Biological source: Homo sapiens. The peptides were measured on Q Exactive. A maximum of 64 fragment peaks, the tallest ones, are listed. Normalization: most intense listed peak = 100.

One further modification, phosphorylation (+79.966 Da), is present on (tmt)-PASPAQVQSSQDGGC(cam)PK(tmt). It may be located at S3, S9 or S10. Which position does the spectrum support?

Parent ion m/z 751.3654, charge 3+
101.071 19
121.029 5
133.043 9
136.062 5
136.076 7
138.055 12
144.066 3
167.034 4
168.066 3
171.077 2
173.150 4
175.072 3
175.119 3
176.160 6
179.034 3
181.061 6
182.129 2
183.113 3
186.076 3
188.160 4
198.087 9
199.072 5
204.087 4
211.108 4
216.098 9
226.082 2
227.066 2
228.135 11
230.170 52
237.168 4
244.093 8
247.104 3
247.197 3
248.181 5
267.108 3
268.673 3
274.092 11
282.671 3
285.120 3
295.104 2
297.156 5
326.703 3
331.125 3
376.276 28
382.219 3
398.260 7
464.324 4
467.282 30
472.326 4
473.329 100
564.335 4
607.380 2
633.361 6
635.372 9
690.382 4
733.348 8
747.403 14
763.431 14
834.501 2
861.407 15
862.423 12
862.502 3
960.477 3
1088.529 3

The peptide is (tmt)-PAS(ph)PAQVQSSQDGGC(cam)PK(tmt); the site is S3. A modification at S3 accounts for b5 at 733.348, b6 at 861.407 and b7 at 960.477, whereas one at S9 does not. The ion evidence from b5 at 733.348, b6 at 861.407 and b7 at 960.477 matches a modified S3 and not a modification on S10.

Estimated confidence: 99%
Annotation:
101.071 → Q immonium
133.043 → C(cam) immonium
175.072 → int. SS
198.087 → int. QS-H2O
216.098 → int. QS
228.135 → int. QV
230.170 → cleaved tag
237.168 → y2 2+
244.093 → int. QD
297.156 → int. PAQ
331.125 → int. SQD
376.276 → y1
398.260 → b2
467.282 → b3-H3PO4
473.329 → y2
564.335 → b4-H3PO4
633.361 → y3
635.372 → b5-H3PO4
690.382 → y4
733.348 → b5
747.403 → y5
763.431 → b6-H3PO4
861.407 → b6
862.423 → y6
862.502 → b7-H3PO4
960.477 → b7
1088.529 → b8